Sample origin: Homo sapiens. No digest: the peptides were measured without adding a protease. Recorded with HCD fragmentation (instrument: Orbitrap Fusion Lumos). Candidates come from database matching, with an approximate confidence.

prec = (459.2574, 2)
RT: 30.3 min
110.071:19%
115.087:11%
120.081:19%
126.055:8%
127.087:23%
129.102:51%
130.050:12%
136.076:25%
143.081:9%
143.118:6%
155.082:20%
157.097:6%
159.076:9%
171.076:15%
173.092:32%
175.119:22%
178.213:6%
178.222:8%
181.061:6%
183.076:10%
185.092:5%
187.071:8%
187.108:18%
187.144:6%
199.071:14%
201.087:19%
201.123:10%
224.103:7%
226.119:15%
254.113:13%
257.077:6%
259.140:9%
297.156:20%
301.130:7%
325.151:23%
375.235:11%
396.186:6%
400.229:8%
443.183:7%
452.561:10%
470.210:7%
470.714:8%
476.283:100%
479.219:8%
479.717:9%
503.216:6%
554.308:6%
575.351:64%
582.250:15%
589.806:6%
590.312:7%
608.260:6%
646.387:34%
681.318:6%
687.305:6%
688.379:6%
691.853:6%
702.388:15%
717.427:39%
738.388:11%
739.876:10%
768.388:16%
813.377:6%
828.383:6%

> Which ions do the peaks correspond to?
173.092 (a2) | 175.119 (y1) | 183.076 (b2-H2O) | 201.087 (b2) | 254.113 (b3-H2O) | 259.140 (y2-NH3) | 325.151 (b4-H2O) | 375.235 (y3) | 476.283 (y4) | 575.351 (y5) | 646.387 (y6) | 717.427 (y7)

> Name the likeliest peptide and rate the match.
EAAAVTVTR - 0.99

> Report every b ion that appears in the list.
b2.

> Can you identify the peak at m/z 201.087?
That's b2 at m/z 201.087, in other words the first 2 residues (EA), charge 1+.

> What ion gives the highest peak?
m/z 476.283 represents y4, namely the last 4 residues (TVTR), charge 1+.